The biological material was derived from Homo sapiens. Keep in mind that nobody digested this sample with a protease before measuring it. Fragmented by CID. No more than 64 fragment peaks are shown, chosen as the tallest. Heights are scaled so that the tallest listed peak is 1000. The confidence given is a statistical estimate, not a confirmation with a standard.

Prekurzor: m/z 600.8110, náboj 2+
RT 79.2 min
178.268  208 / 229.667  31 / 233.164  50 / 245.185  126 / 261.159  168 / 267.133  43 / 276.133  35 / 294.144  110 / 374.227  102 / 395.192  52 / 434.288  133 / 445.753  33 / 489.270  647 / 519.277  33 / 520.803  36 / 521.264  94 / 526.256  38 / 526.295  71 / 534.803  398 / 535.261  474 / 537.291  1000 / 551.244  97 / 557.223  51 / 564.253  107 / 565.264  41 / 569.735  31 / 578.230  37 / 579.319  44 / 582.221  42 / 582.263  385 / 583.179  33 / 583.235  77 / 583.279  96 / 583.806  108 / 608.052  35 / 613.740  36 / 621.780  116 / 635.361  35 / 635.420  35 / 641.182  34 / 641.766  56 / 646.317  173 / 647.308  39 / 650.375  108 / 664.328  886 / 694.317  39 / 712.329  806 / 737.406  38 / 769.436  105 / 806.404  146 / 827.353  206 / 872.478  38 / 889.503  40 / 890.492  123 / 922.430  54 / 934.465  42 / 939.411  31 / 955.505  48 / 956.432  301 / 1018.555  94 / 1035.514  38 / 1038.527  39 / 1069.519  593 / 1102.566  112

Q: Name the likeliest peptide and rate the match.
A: VYSNSIYELL
Probability correct: 0.99

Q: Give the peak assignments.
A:
ion	m/z
y4	537.291
b6	664.328
b9	1069.519
b8	956.432
b6-H2O	646.317
y2	245.185
y5	650.375
y3	374.227
b5	551.244
y6	737.406
y4-H2O	519.277
b8-NH3	939.411
Likely co-fragmented peptide: IFIDPGYQTF (2+), giving b2 261.159, y2 267.133, y3 395.192, b4 489.270, y6 712.329, b7 806.404, y7 827.353, b8 934.465, b9 1035.514